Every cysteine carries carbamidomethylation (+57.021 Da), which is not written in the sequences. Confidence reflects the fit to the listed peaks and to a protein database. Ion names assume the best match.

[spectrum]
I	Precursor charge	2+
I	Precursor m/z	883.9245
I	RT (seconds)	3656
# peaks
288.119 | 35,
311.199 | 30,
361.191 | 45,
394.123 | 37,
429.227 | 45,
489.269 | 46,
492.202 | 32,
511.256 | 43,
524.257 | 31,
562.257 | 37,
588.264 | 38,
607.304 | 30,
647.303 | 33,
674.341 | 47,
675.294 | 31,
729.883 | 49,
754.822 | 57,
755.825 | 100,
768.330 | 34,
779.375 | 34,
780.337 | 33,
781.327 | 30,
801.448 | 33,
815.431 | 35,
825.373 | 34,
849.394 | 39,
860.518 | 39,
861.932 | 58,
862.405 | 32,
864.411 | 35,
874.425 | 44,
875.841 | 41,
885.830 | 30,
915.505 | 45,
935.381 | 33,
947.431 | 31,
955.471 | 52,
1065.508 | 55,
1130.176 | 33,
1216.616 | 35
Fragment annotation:
361.19: y(2)
524.26: y(3)
1065.51: y(8)
429.23: b(4)
815.43: b(7)
935.38: y(7)-NH3
Shortlist:
- SLEVICLANDQYWR (confidence 0.65)
Neutral mass: 1765.834 Da

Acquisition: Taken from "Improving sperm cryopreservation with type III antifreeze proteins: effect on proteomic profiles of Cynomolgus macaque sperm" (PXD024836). Sample details: organism: Macaca fascicularis; material: sperm. Protease for the digest: trypsin. Instrument of acquisition: timsTOF Pro.